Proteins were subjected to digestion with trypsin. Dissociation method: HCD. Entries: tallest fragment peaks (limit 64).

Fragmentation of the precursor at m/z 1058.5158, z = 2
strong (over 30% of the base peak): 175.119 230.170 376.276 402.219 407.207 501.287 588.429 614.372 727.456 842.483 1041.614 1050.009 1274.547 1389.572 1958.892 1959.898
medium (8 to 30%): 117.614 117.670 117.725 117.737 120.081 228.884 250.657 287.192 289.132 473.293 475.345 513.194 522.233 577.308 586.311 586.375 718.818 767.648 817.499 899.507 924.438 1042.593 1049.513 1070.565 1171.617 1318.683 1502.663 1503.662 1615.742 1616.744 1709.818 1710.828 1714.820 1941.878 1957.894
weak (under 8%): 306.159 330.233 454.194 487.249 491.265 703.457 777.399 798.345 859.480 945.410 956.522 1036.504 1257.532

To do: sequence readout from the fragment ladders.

Since the precursor at m/z 1058.5158 has charge 2+, its neutral mass is 2115.017 Da.

y-ion ladder, read starting at the C-terminus, from H2O plus a proton (19.018):
y1 175.119: +156.101 = R
y2 306.159: +131.040 = M
y3 407.207: +101.048 = T
y4 522.233: +115.026 = D
y6 798.345: +276.112 = a gap consistent with E + F
y7 945.410: +147.065 = F
y(n) 1274.547: +329.137 = a gap of unknown composition
y(n) 1389.572: +115.025 = D
y(n) 1502.663: +113.091 = L/I
y(n) 1615.742: +113.079 = L/I
y(n) 1714.820: +99.078 = V
What remains between the final y ion and the whole peptide (MH+)? 401.20 = a gap consistent with D + G, after taking off the terminal +229.16

b ladder from the N-terminus, baseline proton = 1.007:
b1 287.192: +286.185 = G with the terminal +229.16
b2 402.219: +115.027 = D
b3 501.287: +99.068 = V
b4 614.372: +113.085 = L/I
b5 727.456: +113.084 = L/I
b6 842.483: +115.027 = D
b7 899.507: +57.024 = G
b8 956.522: +57.015 = G
b9 1070.565: +114.043 = N
b10 1171.617: +101.052 = T
b11 1318.683: +147.066 = F
b(n) 1709.818: +391.135 = a gap of unknown composition
Subtracting water and the last b ion from MH+: 388.20 = a gap of unknown composition

Reading, N- to C-terminus: (tmt)-GDVLLDGGNTF(276.112 Da)DTMR (unresolved stretches are given as masses). Each L may be isoleucine.

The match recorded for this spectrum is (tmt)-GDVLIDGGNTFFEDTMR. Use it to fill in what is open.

276.112 Da is FE, whose residues add up to 276.111.
Total: 2115.015 Da calculated, 2115.017 Da from the precursor.

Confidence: almost certain
Peak labels:
mz,ion
120.08,F immonium
175.12,y1
230.17,whole tag
287.19,b1
289.13,y2-NH3
306.16,y2
402.22,b2
407.21,y3
473.29,a3
501.29,b3
522.23,y4
586.38,a4
614.37,b4
727.46,b5
798.35,y6
842.48,b6
899.51,b7
945.41,y7
956.52,b8
1049.51,prec-H2O++
1050.01,prec-NH3++
1070.57,b9
1171.62,b10
1257.53,y11-NH3
1274.55,y11
1318.68,b11
1389.57,y12
1502.66,y13
1503.66,y13 isotope
1615.74,y14
1616.74,y14 isotope
1709.82,b14
1710.83,b14 isotope
1714.82,y15